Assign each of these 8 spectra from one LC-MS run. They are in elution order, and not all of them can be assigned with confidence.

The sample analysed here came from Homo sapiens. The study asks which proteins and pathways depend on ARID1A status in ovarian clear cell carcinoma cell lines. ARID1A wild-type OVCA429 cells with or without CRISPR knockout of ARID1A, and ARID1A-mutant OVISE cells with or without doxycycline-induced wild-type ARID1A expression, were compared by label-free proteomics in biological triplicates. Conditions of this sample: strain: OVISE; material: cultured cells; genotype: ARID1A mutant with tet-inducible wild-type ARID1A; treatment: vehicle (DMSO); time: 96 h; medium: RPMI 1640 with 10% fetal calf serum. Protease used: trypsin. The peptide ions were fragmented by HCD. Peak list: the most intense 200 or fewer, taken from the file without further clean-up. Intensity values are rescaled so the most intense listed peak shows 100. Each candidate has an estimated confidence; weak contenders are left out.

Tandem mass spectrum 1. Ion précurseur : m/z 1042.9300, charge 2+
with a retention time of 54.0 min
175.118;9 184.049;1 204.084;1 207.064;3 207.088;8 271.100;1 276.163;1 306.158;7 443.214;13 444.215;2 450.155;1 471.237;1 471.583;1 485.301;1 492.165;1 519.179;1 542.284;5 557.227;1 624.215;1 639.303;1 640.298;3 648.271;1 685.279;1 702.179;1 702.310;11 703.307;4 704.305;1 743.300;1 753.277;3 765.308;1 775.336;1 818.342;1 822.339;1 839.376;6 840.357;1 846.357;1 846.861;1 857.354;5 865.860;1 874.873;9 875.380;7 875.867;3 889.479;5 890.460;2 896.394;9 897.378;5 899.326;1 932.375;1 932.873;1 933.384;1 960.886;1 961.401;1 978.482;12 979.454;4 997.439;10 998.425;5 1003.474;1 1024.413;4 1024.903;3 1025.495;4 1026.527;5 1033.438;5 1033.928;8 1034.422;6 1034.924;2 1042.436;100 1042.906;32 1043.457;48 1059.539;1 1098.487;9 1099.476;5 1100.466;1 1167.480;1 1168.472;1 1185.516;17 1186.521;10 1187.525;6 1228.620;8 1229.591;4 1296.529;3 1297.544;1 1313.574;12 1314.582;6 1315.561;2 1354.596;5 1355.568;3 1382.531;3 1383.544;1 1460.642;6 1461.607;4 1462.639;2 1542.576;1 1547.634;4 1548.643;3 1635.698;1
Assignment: YGDGGSSFQSTTGHC(+57.02)VHMR isolated at M+1 (85%)
Modifications: carbamidomethylation on C15 | Calculated mass: 2082.8636 Da | Share of listed intensity explained: 57% | Bond coverage: 17 of 18 | Protein: Heterogeneous nuclear ribonucleoprotein H2 (HNRNPH2, P55795) | Measured neutral mass: 2083.845 Da (M+1 peak)
Fragment matches: y1 = 175.118, y2 = 306.158, y3 = 443.214, y4 = 542.284, y5 = 702.310, y6 = 839.376, y7 = 896.394, y8 = 997.439, y9 = 1098.487, y10 = 1185.516, y11 = 1313.574, y12 = 1460.642, y15^2 = 846.357, y16^2 = 874.873, y17^2 = 932.375, y18^2 = 960.886, b5 = 450.155, b7 = 624.215, b14 = 1382.531, b15 = 1542.576, y5-NH3 = 685.279, y6-NH3 = 822.339, y10-NH3 = 1168.472, y11-NH3 = 1296.529, y16-H2O^2 = 865.860, b6-H2O = 519.179, b8-H2O = 753.277, parent-H2O^2 = 1033.438, parent-NH3^2 = 1033.928, parent^2 = 1042.436, y3 iso1 = 444.215, y15^2 iso1 = 846.861, y16^2 iso1 = 875.380, y17^2 iso1 = 932.873, parent-NH3^2 iso1 = 1034.422, parent-NH3^2 iso2 = 1034.924, y10 iso1 = 1186.521, y10 iso2 = 1187.525, y11 iso1 = 1314.582, b14 iso1 = 1383.544

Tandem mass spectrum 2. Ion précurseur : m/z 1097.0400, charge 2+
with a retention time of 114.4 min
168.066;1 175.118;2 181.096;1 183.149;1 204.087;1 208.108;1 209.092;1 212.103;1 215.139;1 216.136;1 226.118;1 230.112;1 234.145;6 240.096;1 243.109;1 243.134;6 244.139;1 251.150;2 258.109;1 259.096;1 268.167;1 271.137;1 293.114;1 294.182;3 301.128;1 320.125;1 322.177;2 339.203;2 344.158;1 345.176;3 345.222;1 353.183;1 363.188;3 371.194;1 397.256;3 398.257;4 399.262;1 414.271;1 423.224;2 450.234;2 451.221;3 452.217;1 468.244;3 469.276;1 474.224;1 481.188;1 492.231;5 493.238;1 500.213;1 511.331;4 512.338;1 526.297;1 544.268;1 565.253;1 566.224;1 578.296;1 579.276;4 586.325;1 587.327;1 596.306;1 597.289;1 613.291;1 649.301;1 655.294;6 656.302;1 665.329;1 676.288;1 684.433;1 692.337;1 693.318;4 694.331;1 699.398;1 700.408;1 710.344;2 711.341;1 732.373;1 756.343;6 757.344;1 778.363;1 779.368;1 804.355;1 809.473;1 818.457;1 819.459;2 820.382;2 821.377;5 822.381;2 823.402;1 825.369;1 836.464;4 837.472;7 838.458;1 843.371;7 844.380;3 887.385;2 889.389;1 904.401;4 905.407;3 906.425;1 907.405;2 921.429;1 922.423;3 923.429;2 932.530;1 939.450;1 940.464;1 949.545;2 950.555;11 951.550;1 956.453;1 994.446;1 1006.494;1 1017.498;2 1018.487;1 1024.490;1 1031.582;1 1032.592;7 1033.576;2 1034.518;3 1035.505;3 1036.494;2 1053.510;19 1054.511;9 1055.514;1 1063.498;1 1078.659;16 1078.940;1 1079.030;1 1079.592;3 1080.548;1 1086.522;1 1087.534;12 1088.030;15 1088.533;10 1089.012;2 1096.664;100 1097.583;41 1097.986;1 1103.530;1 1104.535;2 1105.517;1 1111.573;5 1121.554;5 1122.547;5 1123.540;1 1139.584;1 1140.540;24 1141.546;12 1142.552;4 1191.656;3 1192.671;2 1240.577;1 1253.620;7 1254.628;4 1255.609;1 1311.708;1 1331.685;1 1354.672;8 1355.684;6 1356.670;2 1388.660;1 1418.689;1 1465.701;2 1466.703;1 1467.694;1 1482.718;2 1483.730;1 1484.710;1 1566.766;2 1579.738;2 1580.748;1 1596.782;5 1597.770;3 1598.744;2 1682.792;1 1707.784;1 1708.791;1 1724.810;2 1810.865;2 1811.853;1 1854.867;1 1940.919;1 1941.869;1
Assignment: QPLEQNQTISPLSTYEESK isolated at M+1 (90%)
Modifications: none | Calculated mass: 2191.0645 Da | Share of listed intensity explained: 47% | Bond coverage: 16 of 18 | Protein: Zinc finger protein 148 (ZNF148, Q9UQR1) | Measured neutral mass: 2192.065 Da (M+1 peak)
Fragment matches: y2 = 234.145, y3 = 363.188, y4 = 492.231, y5 = 655.294, y6 = 756.343, y7 = 843.371, y8 = 956.453, y9 = 1053.510, y10 = 1140.540, y11 = 1253.620, y12 = 1354.672, y13 = 1482.718, y14 = 1596.782, y15 = 1724.810, b2 = 226.118, b3 = 339.203, b4 = 468.244, b5 = 596.306, b6 = 710.344, b8 = 939.450, b10 = 1139.584, y2-H2O = 216.136, y3-H2O = 345.176, y4-H2O = 474.224, y7-H2O = 825.369, y9-NH3 = 1036.494, y13-NH3 = 1465.701, y14-NH3 = 1579.738, y15-NH3 = 1707.784, b2-H2O = 208.108, b2-NH3 = 209.092, b3-NH3 = 322.177, b4-H2O = 450.234, b4-NH3 = 451.221, b5-H2O = 578.296, b5-NH3 = 579.276, b6-H2O = 692.337, b6-NH3 = 693.318, b7-H2O = 820.382, b7-NH3 = 821.377, b8-H2O = 921.429, b8-NH3 = 922.423, b9-H2O = 1034.518, b9-NH3 = 1035.505, b10-H2O = 1121.554, b12-H2O = 1331.685, b17-H2O = 1940.919, a10 = 1111.573, parent-H2O^2 = 1087.534, int QT-H2O = 212.103, int TI = 215.139, int QT = 230.112, int EQ-H2O = 240.096, int QN = 243.109, int LE = 243.134, int EQ = 258.109, int YE = 293.114, int NQT = 344.158, int LEQ-H2O = 353.183, int LEQ = 371.194, int EQNQ = 500.213, int LE iso1 = 244.139, y4 iso1 = 493.238, y5 iso1 = 656.302, y6 iso1 = 757.344, b7-NH3 iso1 = 822.381, y7 iso1 = 844.380, b8-NH3 iso1 = 923.429, y9 iso1 = 1054.511, y9 iso2 = 1055.514, parent-H2O^2 iso1 = 1088.030, parent-H2O^2 iso2 = 1088.533, y10 iso1 = 1141.546, y10 iso2 = 1142.552, y11 iso1 = 1254.628, y12 iso1 = 1355.684, y13-NH3 iso1 = 1466.703, y13-NH3 iso2 = 1467.694, y13 iso1 = 1483.730, y14-NH3 iso1 = 1580.748, y15-NH3 iso1 = 1708.791

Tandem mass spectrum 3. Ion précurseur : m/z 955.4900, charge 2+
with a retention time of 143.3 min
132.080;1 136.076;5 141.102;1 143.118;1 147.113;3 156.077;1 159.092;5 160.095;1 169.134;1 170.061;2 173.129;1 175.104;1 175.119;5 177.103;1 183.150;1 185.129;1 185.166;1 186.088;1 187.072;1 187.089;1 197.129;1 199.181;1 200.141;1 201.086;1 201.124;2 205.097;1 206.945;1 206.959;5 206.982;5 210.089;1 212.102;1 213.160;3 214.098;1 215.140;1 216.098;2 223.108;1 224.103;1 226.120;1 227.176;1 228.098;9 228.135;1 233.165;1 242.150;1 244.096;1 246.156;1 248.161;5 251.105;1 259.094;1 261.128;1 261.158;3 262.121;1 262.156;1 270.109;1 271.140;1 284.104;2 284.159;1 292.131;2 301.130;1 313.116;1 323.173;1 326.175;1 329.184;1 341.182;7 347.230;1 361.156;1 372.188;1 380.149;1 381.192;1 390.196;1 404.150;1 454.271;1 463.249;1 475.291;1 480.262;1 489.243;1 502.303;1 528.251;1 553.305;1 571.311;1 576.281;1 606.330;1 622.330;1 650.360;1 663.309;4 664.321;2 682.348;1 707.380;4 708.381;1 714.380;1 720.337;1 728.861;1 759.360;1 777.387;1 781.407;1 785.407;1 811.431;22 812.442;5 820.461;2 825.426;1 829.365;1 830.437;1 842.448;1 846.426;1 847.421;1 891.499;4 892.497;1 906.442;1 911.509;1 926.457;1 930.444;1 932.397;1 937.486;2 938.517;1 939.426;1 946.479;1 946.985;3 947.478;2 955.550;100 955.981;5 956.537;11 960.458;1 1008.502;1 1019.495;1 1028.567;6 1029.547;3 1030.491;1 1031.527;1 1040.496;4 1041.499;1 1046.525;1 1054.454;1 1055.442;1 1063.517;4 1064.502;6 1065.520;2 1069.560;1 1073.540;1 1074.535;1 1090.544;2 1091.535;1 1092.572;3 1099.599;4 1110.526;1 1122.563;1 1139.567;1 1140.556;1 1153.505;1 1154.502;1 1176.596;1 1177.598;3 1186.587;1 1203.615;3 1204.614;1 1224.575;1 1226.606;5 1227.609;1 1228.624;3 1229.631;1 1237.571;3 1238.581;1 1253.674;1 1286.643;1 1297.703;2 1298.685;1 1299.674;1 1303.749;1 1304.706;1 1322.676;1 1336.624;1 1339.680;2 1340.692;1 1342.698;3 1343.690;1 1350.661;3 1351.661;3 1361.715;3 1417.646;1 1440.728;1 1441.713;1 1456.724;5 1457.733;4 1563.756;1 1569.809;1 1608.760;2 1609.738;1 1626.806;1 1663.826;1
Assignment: (+42.01)-ANLLNNEAHAITMQVTK (99%)
Modifications: acetylation on the N-terminus | Calculated mass: 1908.9727 Da | Mass error: -3.8 ppm | Share of listed intensity explained: 21% | Bond coverage: 15 of 16 | Protein: ATP-dependent DNA helicase Q1 (RECQL, P46063) | Measured neutral mass: 1908.965 Da
Fragment matches: y1 = 147.113, y2 = 248.161, y3 = 347.230, y4 = 475.291, y5 = 606.330, y6 = 707.380, y7 = 820.461, y8 = 891.499, y9 = 1028.567, y10 = 1099.599, y11 = 1228.624, y12 = 1342.698, y13 = 1456.724, y13^2 = 728.861, y14 = 1569.809, y14^2 = 785.407, b2 = 228.098, b3 = 341.182, b4 = 454.271, b6 = 682.348, b9 = 1019.495, b10 = 1090.544, b11 = 1203.615, b14 = 1563.756, b2-H2O = 210.089, b3-H2O = 323.173, b11-NH3 = 1186.587, b12-H2O = 1286.643, parent-H2O^2 = 946.479, parent-NH3^2 = 946.985, int QVT = 329.184, int TMQ = 361.156, y6 iso1 = 708.381, y8 iso1 = 892.497, b11 iso1 = 1204.614, y11 iso1 = 1229.631, y12 iso1 = 1343.690, y13 iso1 = 1457.733

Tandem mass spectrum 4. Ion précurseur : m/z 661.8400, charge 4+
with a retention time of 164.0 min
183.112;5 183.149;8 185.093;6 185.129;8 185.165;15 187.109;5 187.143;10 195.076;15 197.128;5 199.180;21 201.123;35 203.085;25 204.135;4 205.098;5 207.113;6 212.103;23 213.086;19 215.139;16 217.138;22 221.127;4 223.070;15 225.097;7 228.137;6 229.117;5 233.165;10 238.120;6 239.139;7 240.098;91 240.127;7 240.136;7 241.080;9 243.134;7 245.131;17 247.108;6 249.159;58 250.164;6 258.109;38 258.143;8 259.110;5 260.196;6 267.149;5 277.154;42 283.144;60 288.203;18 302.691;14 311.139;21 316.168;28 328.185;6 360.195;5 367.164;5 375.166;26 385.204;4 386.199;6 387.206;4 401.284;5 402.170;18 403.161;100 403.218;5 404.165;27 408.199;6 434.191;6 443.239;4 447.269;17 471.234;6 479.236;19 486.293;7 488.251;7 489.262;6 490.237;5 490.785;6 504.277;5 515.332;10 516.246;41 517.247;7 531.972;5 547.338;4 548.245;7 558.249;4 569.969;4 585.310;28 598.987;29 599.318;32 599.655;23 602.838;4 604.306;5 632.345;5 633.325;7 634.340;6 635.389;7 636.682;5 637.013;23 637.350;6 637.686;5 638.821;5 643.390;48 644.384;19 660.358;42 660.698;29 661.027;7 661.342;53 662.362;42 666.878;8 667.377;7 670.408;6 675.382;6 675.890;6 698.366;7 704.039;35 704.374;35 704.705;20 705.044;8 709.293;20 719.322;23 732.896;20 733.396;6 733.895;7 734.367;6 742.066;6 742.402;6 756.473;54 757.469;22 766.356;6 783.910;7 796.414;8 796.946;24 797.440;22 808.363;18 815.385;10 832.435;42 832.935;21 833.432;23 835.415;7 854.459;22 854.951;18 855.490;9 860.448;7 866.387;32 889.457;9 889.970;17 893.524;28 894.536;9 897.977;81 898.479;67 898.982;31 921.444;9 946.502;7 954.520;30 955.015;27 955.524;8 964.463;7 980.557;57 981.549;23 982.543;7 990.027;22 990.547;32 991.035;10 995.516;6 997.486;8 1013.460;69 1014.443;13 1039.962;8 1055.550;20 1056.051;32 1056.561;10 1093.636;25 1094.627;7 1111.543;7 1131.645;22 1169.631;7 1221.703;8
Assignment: EQYLMAISDKDQQLSHLQNLIR isolated at M+1 (90%)
Modifications: none | Calculated mass: 2642.3486 Da | Share of listed intensity explained: 52% | Bond coverage: 18 of 21 | Protein: Golgin subfamily B member 1 (GOLGB1, Q14789) | Measured neutral mass: 2643.331 Da (M+1 peak)
Fragment matches: y2 = 288.203, y3 = 401.284, y4 = 515.332, y5 = 643.390, y6 = 756.473, y7 = 893.524, y7^2 = 447.269, y8 = 980.557, y8^2 = 490.785, y9 = 1093.636, y10 = 1221.703, y11^2 = 675.382, y12^2 = 732.896, y13^2 = 796.946, y14^2 = 854.459, y14^3 = 569.969, y15^2 = 897.977, y15^3 = 598.987, y16^2 = 954.520, y16^3 = 636.682, y17^2 = 990.027, y18^2 = 1055.550, y18^3 = 704.039, b2 = 258.109, y10-NH3^2 = 602.838, y11-NH3^2 = 666.878, y15-NH3^2 = 889.457, b2-H2O = 240.098, b2-NH3 = 241.080, b3-H2O = 403.161, b4-H2O = 516.246, int IS-H2O = 183.112, int AI = 185.129, int IS = 201.123, int MA = 203.085, int LM-CO = 217.138, int SH = 225.097, int LM = 245.131, int YL-CO = 249.159, int YL = 277.154, int LMA = 316.168, int YL-CO iso1 = 250.164, b2 iso1 = 259.110, b3-H2O iso1 = 404.165, b4-H2O iso1 = 517.247, y15^3 iso1 = 599.318, y15^3 iso2 = 599.655, y16^3 iso1 = 637.013, y16^3 iso2 = 637.350, y16^3 iso3 = 637.686, y11-NH3^2 iso1 = 667.377, y18^3 iso1 = 704.374, y18^3 iso2 = 704.705, y18^3 iso3 = 705.044, y12^2 iso1 = 733.396, y12^2 iso2 = 733.895, y15^2 iso1 = 898.479, y15^2 iso2 = 898.982, y16^2 iso1 = 955.015, y16^2 iso2 = 955.524, y18^2 iso1 = 1056.051, y18^2 iso2 = 1056.561

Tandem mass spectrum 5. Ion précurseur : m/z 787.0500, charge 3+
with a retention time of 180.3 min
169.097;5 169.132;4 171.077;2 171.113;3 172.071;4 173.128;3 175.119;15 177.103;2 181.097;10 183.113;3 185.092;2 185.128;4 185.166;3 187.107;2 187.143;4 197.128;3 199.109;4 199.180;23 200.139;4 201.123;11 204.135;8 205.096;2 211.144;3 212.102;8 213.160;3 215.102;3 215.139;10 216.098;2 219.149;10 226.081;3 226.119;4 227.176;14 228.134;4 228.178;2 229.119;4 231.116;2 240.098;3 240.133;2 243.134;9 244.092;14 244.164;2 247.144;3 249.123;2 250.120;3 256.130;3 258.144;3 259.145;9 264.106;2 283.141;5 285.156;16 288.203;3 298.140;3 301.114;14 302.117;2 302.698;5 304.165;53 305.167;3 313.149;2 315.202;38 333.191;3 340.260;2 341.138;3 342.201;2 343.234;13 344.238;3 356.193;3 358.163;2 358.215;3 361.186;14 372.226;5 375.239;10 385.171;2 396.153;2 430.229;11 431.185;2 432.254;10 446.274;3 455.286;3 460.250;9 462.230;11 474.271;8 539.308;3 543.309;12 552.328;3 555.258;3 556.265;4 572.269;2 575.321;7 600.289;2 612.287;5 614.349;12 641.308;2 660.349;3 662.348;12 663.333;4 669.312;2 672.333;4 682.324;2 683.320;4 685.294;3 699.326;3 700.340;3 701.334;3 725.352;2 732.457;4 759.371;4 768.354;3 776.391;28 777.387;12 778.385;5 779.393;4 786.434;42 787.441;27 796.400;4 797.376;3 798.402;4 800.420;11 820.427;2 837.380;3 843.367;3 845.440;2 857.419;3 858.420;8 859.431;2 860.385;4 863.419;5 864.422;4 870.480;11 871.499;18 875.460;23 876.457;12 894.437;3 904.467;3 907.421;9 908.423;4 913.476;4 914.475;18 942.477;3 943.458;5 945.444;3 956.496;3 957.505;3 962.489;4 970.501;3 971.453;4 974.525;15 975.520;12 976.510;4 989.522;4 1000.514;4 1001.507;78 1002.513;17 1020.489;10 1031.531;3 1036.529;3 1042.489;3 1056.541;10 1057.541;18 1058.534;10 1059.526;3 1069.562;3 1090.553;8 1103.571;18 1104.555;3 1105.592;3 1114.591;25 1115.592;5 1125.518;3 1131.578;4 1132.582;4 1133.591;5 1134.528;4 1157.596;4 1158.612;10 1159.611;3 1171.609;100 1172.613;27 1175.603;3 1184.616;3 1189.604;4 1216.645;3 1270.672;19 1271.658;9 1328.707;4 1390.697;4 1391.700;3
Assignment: NGLAC(+57.02)LAC(+57.02)GPQ(+0.98)LEVVNSITGER (70%); alternatively NGLAC(+57.02)LAC(+57.02)GPQLEVVNSITGER isolated at M+1 (30%)
Protein: Protein ELYS (AHCTF1, Q8WYP5) | Measured neutral mass: 2358.128 Da
Fragment matches (first sequence): y1 = 175.119, y2 = 304.165, y3 = 361.186, y3^2 = 181.097, y4 = 462.230, y5 = 575.321, y6 = 662.348, y7 = 776.391, y8 = 875.460, y9 = 974.525, y10 = 1103.571, y11 = 1216.645, b2 = 172.071, b3 = 285.156, b4 = 356.193, b7 = 700.340, b8 = 860.385, y7-NH3 = 759.371, y8-NH3 = 858.420, y16-NH3^2 = 857.419, y17-H2O^2 = 913.476, b6-NH3 = 612.287, b7-H2O = 682.324, b7-NH3 = 683.320, b8-NH3 = 843.367, int LEV = 342.201, y2 iso1 = 305.167, y8-NH3 iso1 = 859.431, y8 iso1 = 876.457, y9 iso1 = 975.520

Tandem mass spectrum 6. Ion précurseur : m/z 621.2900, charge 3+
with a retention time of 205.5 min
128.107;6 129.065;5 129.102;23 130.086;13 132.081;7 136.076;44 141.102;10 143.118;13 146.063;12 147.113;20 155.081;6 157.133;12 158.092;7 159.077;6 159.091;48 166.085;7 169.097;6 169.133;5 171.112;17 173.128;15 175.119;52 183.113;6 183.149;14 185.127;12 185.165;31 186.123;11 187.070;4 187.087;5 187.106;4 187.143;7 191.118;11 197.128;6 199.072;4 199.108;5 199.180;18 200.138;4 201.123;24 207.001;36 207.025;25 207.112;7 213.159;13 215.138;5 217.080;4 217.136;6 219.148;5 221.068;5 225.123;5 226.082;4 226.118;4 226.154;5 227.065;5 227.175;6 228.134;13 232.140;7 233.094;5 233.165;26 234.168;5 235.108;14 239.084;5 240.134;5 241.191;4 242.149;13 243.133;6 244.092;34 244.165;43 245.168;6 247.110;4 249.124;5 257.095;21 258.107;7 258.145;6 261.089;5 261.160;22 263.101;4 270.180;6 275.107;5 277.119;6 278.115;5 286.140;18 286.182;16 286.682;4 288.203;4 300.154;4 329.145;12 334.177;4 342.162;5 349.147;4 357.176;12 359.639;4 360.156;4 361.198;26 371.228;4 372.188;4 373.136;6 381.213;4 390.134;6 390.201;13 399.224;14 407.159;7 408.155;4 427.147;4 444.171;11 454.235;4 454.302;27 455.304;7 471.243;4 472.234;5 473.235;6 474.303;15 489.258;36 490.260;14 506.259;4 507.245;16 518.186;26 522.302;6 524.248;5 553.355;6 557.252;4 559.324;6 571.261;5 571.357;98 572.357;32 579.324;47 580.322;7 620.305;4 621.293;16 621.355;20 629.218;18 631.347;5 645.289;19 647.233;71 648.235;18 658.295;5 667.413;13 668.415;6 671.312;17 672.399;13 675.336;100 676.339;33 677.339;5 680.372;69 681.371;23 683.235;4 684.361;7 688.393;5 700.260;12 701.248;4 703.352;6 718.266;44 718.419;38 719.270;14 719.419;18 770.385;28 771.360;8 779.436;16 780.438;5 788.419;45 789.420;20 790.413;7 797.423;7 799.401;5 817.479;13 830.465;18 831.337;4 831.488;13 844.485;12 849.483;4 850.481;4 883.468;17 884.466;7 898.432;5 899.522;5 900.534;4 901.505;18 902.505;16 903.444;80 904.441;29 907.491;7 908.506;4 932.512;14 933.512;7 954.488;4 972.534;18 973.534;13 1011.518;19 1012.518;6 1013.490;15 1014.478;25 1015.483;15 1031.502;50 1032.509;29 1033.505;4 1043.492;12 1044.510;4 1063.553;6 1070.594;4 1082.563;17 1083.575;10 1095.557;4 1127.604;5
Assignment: (+42.01)-MTDQEAIQDLWQWR (99%)
Modifications: acetylation on the N-terminus | Calculated mass: 1860.8465 Da | Mass error: +0.9 ppm | Share of listed intensity explained: 34% | Bond coverage: 12 of 13 | Protein: Nucleophosmin (NPM1, P06748) | Measured neutral mass: 1860.848 Da
Fragment matches: y1 = 175.119, y2 = 361.198, y3 = 489.258, y4 = 675.336, y5 = 788.419, y6 = 903.444, y7 = 1031.502, b2 = 275.107, b3 = 390.134, b4 = 518.186, b5 = 647.233, b6 = 718.266, y1-NH3 = 158.092, y3-H2O = 471.243, y3-NH3 = 472.234, y7-H2O = 1013.490, y7-NH3 = 1014.478, y7-H2O^2 = 507.245, b2-H2O = 257.095, b5-H2O = 629.218, b6-H2O = 700.260, b6-NH3 = 701.248, a1 = 146.063, a2 = 247.110, int QEA = 329.145, int IQD = 357.176, int DQE = 373.136, int DQEA = 444.171, immonium W = 159.091, y3 iso1 = 490.260, b5 iso1 = 648.235, y4 iso1 = 676.339, y4 iso2 = 677.339, b6 iso1 = 719.270, y5 iso1 = 789.420, y6 iso1 = 904.441, y7-NH3 iso1 = 1015.483, y7 iso1 = 1032.509, y7 iso2 = 1033.505

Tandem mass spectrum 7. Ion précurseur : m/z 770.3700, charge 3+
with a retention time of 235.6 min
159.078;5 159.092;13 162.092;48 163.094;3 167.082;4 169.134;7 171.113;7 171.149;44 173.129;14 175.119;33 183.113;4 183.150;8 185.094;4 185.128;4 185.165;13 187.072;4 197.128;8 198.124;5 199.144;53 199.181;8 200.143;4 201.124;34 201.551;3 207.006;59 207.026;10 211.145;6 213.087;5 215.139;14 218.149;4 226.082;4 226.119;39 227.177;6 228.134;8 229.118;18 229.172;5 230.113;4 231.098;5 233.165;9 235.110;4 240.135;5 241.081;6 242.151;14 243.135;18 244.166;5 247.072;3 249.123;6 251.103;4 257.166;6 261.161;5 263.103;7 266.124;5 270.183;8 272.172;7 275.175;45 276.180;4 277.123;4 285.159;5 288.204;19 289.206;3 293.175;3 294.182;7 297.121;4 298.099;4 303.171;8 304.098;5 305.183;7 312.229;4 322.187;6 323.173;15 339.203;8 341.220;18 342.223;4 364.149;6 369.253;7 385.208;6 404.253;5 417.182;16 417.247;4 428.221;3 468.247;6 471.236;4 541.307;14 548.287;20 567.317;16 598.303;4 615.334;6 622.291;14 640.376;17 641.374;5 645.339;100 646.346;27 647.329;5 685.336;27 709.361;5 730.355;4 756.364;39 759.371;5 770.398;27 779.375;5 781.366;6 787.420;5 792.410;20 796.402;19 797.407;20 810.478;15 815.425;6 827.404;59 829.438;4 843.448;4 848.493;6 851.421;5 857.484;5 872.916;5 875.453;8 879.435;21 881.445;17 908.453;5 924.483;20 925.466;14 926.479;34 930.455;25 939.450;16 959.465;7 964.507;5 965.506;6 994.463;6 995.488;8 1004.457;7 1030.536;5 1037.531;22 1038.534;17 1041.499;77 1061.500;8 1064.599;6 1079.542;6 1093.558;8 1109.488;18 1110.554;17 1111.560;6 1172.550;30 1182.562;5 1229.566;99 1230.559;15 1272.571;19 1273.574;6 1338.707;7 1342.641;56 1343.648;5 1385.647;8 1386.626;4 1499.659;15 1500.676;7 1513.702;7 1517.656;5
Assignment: (+42.01)-FLEQVHQLYDDSFPMEIR (99%)
Modifications: acetylation on the N-terminus | Calculated mass: 2308.0834 Da | Mass error: +2.1 ppm | Share of listed intensity explained: 25% | Bond coverage: 14 of 17 | Protein: Signal transducer and activator of transcription 1-alpha/beta (STAT1, P42224) | Measured neutral mass: 2308.088 Da
Fragment matches: y1 = 175.119, y2 = 288.204, y3 = 417.247, y4 = 548.287, y5 = 645.339, y5^2 = 323.173, y6 = 792.410, y7 = 879.435, y8 = 994.463, y9 = 1109.488, y10 = 1272.571, y11 = 1385.647, y12 = 1513.702, y15^2 = 939.450, b2 = 303.171, b6 = 796.402, b8 = 1037.531, b2-H2O = 285.159, b6-NH3 = 779.375, a1 = 162.092, a2 = 275.175, a1 iso1 = 163.094, a2 iso1 = 276.180, y2 iso1 = 289.206, y5 iso1 = 646.346, b8 iso1 = 1038.534, y10 iso1 = 1273.574

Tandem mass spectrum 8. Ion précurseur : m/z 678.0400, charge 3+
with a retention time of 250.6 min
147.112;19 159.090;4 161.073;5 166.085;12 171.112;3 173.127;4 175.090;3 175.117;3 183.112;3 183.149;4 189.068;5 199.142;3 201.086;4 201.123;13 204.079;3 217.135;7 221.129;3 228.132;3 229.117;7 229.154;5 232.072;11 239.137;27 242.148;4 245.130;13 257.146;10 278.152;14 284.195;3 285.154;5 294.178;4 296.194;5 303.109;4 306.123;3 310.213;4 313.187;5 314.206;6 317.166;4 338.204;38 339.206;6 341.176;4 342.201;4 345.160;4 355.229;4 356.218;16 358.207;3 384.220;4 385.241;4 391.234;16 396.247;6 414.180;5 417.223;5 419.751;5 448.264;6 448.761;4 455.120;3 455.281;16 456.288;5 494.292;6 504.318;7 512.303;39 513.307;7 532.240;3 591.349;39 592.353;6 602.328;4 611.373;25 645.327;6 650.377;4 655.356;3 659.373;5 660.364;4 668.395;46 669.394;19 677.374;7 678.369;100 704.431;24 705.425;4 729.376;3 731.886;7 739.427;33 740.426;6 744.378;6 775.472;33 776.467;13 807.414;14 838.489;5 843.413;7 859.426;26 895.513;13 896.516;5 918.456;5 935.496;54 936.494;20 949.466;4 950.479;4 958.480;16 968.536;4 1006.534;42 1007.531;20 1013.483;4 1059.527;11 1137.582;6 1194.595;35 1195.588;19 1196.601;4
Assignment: (+42.01)-ITVVGVGAVGMAC(+57.02)AISILMK (99%)
Modifications: acetylation on the N-terminus and carbamidomethylation on C13 | Calculated mass: 2031.0931 Da | Mass error: +2.5 ppm | Share of listed intensity explained: 66% | Bond coverage: 18 of 19 | Protein: L-lactate dehydrogenase A chain (LDHA, P00338) | Measured neutral mass: 2031.098 Da
Fragment matches: y1 = 147.112, y2 = 278.152, y3 = 391.234, y4 = 504.318, y5 = 591.349, y6 = 704.431, y7 = 775.472, y8 = 935.496, y9 = 1006.534, y10 = 1137.582, y11 = 1194.595, b2 = 257.146, b3 = 356.218, b4 = 455.281, b5 = 512.303, b6 = 611.373, b7 = 668.395, b8 = 739.427, b9 = 838.489, b10 = 895.513, b2-H2O = 239.137, b3-H2O = 338.204, b5-H2O = 494.292, b7-H2O = 650.377, a2 = 229.154, int GM-CO = 161.073, int AV = 171.112, int TV-CO = 173.127, int TV-H2O = 183.112, int GM = 189.068, int VV = 199.142, int TV = 201.123, int AC(+57.02)-CO = 204.079, int LM-CO = 217.135, int VGA = 228.132, int AC(+57.02) = 232.072, int LM = 245.130, int GVGA = 285.154, int ISI-H2O = 296.194, int AC(+57.02)A = 303.109, int VGVG = 313.187, int ISI = 314.206, int VVGV = 355.229, int AISI = 385.241, b3-H2O iso1 = 339.206, b4 iso1 = 456.288, b5 iso1 = 513.307, y5 iso1 = 592.353, b7 iso1 = 669.394, b8 iso1 = 740.426, b10 iso1 = 896.516, y8 iso1 = 936.494, y9 iso1 = 1007.531